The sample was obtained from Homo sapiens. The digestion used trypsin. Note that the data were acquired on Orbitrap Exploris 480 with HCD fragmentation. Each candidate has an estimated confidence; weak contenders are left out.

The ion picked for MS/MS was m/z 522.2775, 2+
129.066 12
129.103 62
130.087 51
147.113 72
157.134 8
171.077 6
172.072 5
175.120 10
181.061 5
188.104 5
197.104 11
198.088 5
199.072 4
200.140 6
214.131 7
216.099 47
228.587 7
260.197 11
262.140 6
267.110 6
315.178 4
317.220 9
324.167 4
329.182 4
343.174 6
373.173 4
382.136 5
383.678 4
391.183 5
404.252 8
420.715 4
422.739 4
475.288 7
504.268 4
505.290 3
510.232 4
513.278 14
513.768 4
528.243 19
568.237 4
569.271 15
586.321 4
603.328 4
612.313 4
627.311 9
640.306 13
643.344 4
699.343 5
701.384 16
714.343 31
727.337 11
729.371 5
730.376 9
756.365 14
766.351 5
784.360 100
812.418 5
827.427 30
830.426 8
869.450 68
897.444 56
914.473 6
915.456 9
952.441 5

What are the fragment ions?
784.36 -> b8 | 147.11 -> y1 | 869.45 -> a9 | 129.10 -> y1-18 | 897.44 -> b9 | 130.09 -> y1-17 | 216.10 -> int ASG | 701.38 -> y7 | 569.27 -> b5 | 513.28 -> precursor-18(2+) | 756.37 -> a8 | 640.31 -> b6 | 197.10 -> b2-17 | 727.34 -> b7 | 260.20 -> y2 | 317.22 -> y3 | 404.25 -> y4 | 830.43 -> y8 | 475.29 -> y5 | 214.13 -> b2 | 343.17 -> b3 | 198.09 -> int ASG-18 | 766.35 -> b8-18 | 699.34 -> a7 | 812.42 -> y8-18 | 315.18 -> a3 | 612.31 -> a6 | 513.77 -> precursor-17(2+) | 383.68 -> b8-18(2+) | 329.18 -> int ASGL | 586.32 -> y6-18

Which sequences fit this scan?
1. GREPEASGLK 99%

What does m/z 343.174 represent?
Assignment for m/z 343.174: b3, i.e. the first 3 residues (GRE), charge 1+.